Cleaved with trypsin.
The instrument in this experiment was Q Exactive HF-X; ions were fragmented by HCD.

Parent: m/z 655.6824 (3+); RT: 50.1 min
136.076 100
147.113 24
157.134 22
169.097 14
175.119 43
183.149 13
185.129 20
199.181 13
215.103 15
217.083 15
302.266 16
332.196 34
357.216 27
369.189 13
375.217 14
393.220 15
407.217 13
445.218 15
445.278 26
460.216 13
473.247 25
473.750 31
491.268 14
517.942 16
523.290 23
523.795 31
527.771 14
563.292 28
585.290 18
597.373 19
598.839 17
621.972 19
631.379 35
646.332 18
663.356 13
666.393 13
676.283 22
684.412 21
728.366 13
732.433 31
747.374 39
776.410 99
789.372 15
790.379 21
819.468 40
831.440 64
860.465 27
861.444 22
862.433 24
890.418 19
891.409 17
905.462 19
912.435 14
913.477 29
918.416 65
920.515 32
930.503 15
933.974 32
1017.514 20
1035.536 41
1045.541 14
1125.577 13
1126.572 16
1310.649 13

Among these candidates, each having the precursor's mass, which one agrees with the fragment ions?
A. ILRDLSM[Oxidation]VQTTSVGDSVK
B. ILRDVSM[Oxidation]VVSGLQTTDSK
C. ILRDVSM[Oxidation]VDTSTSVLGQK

Which one? C, ILRDVSM[Oxidation]VDTSTSVLGQK.

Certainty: 99%
Annotated peaks:
m/z 147.113: y1
m/z 332.196: y3
m/z 445.278: y4
m/z 631.379: y6
m/z 732.433: y7
m/z 819.468: y8
m/z 920.515: y9
m/z 1035.536: y10
m/z 597.373: b5
m/z 684.412: b6
m/z 831.440: b7
m/z 930.503: b8
m/z 1045.541: b9
m/z 1017.514: y10-H2O
m/z 666.393: b6-H2O
m/z 407.217: b7-H2O++
m/z 913.477: b8-NH3
m/z 199.181: a2
m/z 357.216: internal-SVLG